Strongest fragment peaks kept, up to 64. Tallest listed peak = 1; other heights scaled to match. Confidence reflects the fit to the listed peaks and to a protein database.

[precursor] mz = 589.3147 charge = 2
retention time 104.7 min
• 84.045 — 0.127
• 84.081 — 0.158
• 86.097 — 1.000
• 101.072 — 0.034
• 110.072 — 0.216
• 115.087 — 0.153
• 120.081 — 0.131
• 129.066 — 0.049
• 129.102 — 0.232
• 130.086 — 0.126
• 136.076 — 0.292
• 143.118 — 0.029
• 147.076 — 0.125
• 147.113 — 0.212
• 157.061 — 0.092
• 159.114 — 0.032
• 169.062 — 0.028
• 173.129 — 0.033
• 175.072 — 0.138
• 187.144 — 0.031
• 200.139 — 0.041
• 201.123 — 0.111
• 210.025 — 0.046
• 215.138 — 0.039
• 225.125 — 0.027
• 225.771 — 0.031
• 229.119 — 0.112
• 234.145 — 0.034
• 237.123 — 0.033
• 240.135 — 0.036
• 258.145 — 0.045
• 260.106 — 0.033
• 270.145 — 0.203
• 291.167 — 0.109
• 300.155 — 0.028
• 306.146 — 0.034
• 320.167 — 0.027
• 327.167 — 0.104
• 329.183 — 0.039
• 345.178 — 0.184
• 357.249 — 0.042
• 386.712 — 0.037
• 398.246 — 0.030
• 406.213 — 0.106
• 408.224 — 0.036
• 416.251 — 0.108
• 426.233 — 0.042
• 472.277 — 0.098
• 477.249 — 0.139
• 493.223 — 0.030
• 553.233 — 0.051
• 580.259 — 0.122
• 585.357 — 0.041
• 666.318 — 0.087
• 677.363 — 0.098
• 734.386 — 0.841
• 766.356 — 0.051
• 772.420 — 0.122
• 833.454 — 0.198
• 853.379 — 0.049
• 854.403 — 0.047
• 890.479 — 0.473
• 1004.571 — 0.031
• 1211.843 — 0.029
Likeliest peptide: SSLGVGSLAC(+57.02)VK (99%)
Molecular formula: C49H88N14O17S; Cleavages seen: 8 of 11; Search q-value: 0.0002; From protein: GTP cyclohydrolase 1 type 2 (HP_0959, O25613); Organism: Helicobacter pylori; Neutral mass: 1176.615 Da; Order not shown by the fragments: S7-L8, C10-V11
Peak labels: 147.11 is y1, 406.21 is y3, 477.25 is y4, 677.36 is y6, 734.39 is y7, 833.45 is y8, 890.48 is y9, 175.07 is b2, 345.18 is b4, 772.42 is b9, 129.10 is y1-18, 130.09 is y1-17, 408.22 is y8-18(2+), 157.06 is b2-18, 270.15 is b3-18, 327.17 is b4-18, 426.23 is b5-18, 147.08 is a2, 173.13 is internal-SL-28, 201.12 is internal-SL, 240.14 is internal-SLG-18, 258.15 is internal-SLG, 260.11 is internal-C(+57.02)V, 329.18 is internal-GSLA, 84.08 is imm K-17, 86.10 is imm L/I

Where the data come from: Conditions of this sample: organism: Helicobacter pylori. The proteins were cleaved with trypsin.